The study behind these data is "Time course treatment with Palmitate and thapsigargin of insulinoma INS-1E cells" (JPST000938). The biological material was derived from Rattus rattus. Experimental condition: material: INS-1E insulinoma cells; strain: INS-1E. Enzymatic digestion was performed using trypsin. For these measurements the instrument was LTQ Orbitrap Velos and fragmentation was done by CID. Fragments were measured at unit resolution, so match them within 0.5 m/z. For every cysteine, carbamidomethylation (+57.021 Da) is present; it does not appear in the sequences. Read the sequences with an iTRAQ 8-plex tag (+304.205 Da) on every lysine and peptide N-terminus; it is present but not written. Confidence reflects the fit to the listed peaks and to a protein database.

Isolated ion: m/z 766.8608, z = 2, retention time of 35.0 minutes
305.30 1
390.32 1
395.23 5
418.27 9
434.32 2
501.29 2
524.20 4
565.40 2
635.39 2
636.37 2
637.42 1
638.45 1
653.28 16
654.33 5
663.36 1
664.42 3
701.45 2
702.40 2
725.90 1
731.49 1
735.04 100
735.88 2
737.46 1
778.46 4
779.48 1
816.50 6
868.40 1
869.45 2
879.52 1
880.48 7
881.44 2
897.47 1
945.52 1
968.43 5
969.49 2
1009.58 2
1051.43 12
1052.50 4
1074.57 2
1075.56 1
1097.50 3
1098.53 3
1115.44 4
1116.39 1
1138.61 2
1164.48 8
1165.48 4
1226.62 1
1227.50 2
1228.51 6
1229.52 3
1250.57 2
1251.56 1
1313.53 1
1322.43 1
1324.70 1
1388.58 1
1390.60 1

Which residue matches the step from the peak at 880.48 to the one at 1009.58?
That is a gap of 129.10, so it matches glutamate (E) (residue mass 129.04).

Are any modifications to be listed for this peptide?
Yes, specifically oxidation on M2.

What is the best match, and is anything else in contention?
LM(ox)AEDEEGYR
Confidence in the match: 0.99

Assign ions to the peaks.
y3 (395.23); y4 (524.20); y5 (653.28); y8 (968.43); y9 (1115.44); b1 (418.27); b5 (880.48); b6 (1009.58); b7 (1138.61); y9-H2O (1097.50); y5 M+1 (654.33); b5 M+1 (881.44); y8 M+1 (969.49); y9 M+1 (1116.39)

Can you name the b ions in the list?
b1, b5, b6 and b7.